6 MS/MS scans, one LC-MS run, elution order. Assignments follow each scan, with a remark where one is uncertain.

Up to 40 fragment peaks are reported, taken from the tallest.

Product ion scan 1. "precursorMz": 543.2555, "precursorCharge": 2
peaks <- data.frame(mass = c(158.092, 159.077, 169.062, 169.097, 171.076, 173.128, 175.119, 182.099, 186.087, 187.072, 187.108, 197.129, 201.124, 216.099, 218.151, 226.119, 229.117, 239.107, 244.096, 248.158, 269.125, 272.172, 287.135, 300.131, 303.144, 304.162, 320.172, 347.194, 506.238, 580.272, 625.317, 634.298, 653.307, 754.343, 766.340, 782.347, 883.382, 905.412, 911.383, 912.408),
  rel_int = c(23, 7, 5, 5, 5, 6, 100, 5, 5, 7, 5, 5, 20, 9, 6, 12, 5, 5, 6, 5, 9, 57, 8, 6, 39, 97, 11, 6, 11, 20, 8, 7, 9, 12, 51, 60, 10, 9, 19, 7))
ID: YRGEFEER, likely, 80%
Fragment ions: 158.092 y1-NH3, 159.077 internal GE-CO, 169.062 internal GE-H2O, 175.119 y1, 187.072 internal GE, 287.135 y2-NH3, 303.144 b2-NH3, 304.162 y2, 320.172 b2, 506.238 b4, 580.272 y4, 653.307 b5, 766.340 y6, 782.347 b6, 905.412 y7-NH3, 911.383 b7

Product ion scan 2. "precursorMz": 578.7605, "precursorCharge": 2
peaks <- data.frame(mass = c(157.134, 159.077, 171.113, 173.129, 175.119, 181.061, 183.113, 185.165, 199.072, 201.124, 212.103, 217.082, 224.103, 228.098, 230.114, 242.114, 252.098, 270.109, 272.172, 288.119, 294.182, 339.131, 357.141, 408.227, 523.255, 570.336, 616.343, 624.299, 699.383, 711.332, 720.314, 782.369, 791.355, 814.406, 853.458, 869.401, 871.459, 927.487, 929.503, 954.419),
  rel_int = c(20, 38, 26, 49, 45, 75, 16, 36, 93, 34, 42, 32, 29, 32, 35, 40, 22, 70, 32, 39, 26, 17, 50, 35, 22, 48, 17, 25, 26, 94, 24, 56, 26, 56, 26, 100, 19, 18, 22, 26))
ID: no confident match

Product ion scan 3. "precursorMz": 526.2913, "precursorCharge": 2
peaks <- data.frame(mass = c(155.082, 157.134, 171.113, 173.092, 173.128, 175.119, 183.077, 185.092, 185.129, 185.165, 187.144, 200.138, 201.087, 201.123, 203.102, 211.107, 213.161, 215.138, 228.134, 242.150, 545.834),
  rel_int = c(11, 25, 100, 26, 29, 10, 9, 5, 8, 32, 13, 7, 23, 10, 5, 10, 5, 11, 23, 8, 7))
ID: not identified

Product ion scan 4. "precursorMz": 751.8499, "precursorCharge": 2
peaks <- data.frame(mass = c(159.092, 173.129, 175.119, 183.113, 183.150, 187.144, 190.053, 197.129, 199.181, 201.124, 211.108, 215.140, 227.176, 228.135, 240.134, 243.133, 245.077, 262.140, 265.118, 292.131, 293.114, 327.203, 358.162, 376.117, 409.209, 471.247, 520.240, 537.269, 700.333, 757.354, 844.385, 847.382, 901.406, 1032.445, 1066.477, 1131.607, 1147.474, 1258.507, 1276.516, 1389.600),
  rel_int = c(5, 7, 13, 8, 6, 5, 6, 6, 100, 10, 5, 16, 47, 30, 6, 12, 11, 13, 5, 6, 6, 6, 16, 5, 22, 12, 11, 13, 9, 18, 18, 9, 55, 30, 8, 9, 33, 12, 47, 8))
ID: unidentified

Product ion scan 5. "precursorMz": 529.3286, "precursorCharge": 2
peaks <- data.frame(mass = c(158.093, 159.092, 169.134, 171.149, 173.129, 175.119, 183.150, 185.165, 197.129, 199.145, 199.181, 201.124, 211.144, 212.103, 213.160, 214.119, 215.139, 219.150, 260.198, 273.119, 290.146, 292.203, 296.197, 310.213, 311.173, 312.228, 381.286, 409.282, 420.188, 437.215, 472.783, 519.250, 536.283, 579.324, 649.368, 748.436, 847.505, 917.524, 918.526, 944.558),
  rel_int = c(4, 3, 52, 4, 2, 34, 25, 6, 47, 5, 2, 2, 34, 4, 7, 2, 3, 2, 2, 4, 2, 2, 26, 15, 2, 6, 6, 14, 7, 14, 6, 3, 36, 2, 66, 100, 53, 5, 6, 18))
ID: IPVVAQFKR, likely, 70%
Fragment ions: 158.093 y1-NH3, 169.134 internal PV-CO, 175.119 y1, 183.150 a2, 197.129 internal PV, 211.144 b2, 292.203 b3-H2O, 310.213 b3, 409.282 b4, 472.783 y8^2+, 649.368 y5, 748.436 y6, 847.505 y7, 944.558 y8

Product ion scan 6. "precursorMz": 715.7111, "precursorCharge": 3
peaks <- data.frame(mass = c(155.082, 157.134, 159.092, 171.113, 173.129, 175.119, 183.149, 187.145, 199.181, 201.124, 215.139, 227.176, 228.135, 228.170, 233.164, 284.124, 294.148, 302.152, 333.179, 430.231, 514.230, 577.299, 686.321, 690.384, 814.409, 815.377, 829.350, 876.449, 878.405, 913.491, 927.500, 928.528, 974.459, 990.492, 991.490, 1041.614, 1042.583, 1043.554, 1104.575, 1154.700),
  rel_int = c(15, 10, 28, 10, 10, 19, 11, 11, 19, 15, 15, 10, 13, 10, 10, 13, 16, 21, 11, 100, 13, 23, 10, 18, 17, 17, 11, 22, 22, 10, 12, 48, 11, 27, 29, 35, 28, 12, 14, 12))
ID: KVPGFPTWEINGELFPGEK, probable, 90%
Fragment ions: 159.092 W immonium, 228.170 b2, 284.124 internal PGE, 302.152 internal PGF, 333.179 y3, 430.231 y4, 514.230 internal PTWE, 577.299 y5, 690.384 y6, 876.449 y8, 913.491 b8, 990.492 y9, 991.490 b18-NH3^2+

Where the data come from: Protein digestion was performed with trypsin. MS instrument: Q Exactive.